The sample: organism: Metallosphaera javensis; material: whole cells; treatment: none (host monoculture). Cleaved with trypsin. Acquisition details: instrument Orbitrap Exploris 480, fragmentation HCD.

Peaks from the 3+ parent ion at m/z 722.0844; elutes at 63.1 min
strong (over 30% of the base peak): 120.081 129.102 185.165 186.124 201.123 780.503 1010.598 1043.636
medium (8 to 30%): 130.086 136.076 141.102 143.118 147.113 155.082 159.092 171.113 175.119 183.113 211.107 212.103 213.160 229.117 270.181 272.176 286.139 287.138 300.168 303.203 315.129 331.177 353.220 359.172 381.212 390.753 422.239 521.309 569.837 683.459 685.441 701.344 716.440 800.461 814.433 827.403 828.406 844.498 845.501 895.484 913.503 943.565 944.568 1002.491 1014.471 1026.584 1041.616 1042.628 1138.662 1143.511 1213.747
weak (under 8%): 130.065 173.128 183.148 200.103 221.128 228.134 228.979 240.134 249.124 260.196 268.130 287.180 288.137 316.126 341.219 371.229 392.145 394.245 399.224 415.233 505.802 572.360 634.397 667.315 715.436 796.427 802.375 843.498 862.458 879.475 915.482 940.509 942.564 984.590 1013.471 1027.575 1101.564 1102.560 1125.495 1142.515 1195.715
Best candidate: IVLNDKTEIPGGFPPNIVLK
Estimated probability: 90%
Monoisotopic mass: 2163.2303 Da | Mass error: +0.5 ppm | Explained intensity: 35% | Bond coverage: 8 of 19 | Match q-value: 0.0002
Fragment ions: {"120.081": "imm. F", "129.102": "y1-18", "130.086": "y1-17", "147.113": "y1", "185.165": "a2", "212.103": "int. PGG", "213.160": "b2", "260.196": "y2", "359.172": "int. PGGF", "390.753": "y7^2", "422.239": "int. PPNI", "521.309": "y10^2", "569.837": "y11^2", "634.397": "int. PPNIVL", "780.503": "y7", "895.484": "b8-18", "913.503": "b8", "984.590": "y9", "1026.584": "b9", "1041.616": "y10", "1042.628": "y10 13C", "1138.662": "y11"}